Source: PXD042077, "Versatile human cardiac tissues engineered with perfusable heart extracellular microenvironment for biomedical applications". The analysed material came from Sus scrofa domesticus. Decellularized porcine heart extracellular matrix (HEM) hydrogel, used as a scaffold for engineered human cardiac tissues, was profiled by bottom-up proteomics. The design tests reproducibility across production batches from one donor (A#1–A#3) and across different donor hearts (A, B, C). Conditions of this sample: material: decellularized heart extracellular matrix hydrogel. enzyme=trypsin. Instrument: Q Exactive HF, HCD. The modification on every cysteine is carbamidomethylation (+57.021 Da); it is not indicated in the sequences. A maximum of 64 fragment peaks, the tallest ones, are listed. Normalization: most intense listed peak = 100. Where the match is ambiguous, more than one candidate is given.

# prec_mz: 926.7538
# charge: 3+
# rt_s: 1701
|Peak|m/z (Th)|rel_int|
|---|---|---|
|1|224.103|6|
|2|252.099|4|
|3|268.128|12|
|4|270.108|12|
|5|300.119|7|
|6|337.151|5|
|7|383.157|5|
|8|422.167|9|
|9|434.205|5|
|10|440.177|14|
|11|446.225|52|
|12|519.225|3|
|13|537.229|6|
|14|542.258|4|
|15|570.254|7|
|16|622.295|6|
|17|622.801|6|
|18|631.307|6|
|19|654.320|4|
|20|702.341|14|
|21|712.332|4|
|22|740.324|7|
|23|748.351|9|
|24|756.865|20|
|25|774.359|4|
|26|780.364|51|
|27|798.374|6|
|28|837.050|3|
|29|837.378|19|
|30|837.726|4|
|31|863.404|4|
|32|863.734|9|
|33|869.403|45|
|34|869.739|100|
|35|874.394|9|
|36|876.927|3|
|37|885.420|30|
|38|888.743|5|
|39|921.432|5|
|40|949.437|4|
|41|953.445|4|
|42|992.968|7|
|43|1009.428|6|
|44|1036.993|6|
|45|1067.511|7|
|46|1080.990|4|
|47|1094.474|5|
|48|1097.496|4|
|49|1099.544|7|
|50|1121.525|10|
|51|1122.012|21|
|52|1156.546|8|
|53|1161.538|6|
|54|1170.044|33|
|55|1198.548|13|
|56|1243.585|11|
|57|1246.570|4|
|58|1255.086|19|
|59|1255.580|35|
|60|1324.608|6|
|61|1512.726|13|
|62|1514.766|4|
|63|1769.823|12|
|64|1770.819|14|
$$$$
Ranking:
* DGPP(ox)GPP(ox)GSSGAP(ox)GSP(ox)GVSGPKGDAGQP(ox)GEK - 0.75
Assignments: {"252.099": "b3-H2O", "268.128": "internal GPP(ox)", "270.108": "b3", "300.119": "internal P(ox)GE", "383.157": "b4", "422.167": "b5-H2O", "440.177": "b5", "446.225": "y4", "519.225": "b6-H2O", "537.229": "b6", "622.295": "y13^2", "622.801": "y13^2 M+1", "631.307": "y6", "702.341": "y7", "748.351": "y16-NH3^2", "756.865": "y16^2", "837.050": "y28^3", "869.403": "y29^3", "869.739": "y29^3 M+1", "874.394": "y9", "885.420": "y19^2", "949.437": "y21^2", "992.968": "y22^2", "1009.428": "b12", "1094.474": "b26-NH3^2", "1099.544": "y11", "1121.525": "y25^2", "1156.546": "y12", "1161.538": "y26-NH3^2", "1170.044": "y26^2", "1198.548": "y27^2", "1243.585": "y13", "1246.570": "y28-NH3^2", "1255.086": "y28^2", "1255.580": "y28^2 M+1", "1512.726": "y16", "1769.823": "y19", "1770.819": "y19 M+1"}